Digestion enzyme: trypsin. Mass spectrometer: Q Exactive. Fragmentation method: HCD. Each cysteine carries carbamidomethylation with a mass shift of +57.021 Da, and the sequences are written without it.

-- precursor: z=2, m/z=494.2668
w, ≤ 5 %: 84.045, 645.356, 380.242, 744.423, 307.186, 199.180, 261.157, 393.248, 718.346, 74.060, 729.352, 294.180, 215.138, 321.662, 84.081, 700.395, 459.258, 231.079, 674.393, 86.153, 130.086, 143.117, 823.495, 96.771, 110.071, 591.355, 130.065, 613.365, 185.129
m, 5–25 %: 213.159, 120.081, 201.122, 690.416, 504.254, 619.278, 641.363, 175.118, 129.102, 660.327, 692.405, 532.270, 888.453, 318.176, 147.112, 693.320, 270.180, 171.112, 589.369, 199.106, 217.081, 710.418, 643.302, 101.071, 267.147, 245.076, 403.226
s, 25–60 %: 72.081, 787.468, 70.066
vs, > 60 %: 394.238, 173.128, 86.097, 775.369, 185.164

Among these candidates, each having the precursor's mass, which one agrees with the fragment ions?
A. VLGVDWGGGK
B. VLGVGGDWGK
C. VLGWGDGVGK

Candidate A. Matched fragment ions of the b and y series: 10 for A, 7 for B and 7 for C.

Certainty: very high
Peak labels: 72.08 -> V immonium; 84.08 -> K-NH3 immonium; 86.10 -> L/I immonium; 129.10 -> y1-H2O; 130.09 -> y1-NH3; 147.11 -> y1; 185.16 -> a2; 213.16 -> b2; 261.16 -> y3; 270.18 -> b3; 318.18 -> y4; 504.25 -> y5; 619.28 -> y6; 718.35 -> y7; 775.37 -> y8; 888.45 -> y9